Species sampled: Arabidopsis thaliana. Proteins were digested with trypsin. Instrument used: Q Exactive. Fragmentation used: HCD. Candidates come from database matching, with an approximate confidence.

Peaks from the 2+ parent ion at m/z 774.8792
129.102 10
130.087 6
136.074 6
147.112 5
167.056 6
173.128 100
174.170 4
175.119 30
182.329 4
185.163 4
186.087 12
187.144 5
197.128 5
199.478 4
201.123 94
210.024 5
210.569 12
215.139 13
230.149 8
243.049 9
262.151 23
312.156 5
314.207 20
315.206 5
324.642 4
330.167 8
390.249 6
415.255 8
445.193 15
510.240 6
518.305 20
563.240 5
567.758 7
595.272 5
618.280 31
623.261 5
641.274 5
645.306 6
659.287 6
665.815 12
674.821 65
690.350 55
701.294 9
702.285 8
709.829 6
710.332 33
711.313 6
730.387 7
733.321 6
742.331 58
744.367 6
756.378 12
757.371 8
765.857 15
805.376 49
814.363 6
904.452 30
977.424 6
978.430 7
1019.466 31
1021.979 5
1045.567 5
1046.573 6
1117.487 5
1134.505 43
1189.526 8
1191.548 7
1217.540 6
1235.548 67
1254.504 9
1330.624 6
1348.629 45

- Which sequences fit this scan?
  TVLTDDVDGDQSKR (high, 98%)

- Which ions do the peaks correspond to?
  m/z 173.128: a2
m/z 175.119: y1
m/z 187.144: int. LT-CO
m/z 197.128: int. LT-H2O
m/z 201.123: b2
m/z 215.139: int. LT
m/z 312.156: int. LTD-H2O
m/z 314.207: b3
m/z 330.167: int. LTD
m/z 390.249: y3
m/z 415.255: b4
m/z 445.193: int. LTDD
m/z 510.240: y9++
m/z 518.305: y4
m/z 567.758: y10++
m/z 618.280: y11++
m/z 645.306: b6
m/z 665.815: y12-H2O++
m/z 674.821: y12++
m/z 690.350: y6
m/z 744.367: b7
m/z 805.376: y7
m/z 904.452: y8
m/z 1019.466: y9
m/z 1117.487: y10-NH3
m/z 1134.505: y10
m/z 1217.540: y11-H2O
m/z 1235.548: y11
m/z 1330.624: y12-H2O
m/z 1348.629: y12

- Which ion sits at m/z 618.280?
  Ion y11++ is the peak at m/z 618.280: the last 11 residues (TDDVDGDQSKR), charge 2+.

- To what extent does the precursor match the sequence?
  Error +0.7 ppm vs. calculated m/z 774.8786.